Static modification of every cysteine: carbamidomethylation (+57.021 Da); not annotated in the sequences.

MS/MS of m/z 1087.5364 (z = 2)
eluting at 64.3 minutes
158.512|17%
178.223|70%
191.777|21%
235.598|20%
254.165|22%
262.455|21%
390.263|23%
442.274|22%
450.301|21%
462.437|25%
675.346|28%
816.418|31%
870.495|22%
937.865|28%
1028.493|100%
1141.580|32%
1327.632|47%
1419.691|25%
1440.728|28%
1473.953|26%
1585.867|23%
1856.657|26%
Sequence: SVGFDEVLGELPDGSETPLGR
ID confidence: highly likely
Mods: none; Formula: C94H148N24O35; Error: +2.0 ppm; Share of listed intensity explained: 38%; Taxon: Mycolicibacterium smegmatis; Measured neutral mass: 2173.058 Da
Peaks accounted for: 442.274 is y4, 816.418 is y8, 1028.493 is y10, 1141.580 is y11, 1327.632 is y13, 1440.728 is y14

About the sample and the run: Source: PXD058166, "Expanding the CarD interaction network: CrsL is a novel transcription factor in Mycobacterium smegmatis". The sample under study is from Mycolicibacterium smegmatis. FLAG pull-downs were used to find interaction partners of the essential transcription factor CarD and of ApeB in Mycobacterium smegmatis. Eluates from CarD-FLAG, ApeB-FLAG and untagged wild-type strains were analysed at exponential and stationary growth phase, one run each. Recorded for this sample: material: cells; genotype: ApeB-FLAG; treatment: anhydrotetracycline induction; dose: 10 ng/mL anhydrotetracycline; time: stationary phase (24 h); medium: Middlebrook 7H9 with 0.2% glycerol and 0.05% Tween 80; extract: anti-FLAG immunoprecipitation eluate. Protease for the digest: trypsin. Fragmentation was carried out by HCD, with Orbitrap Fusion Lumos as the instrument.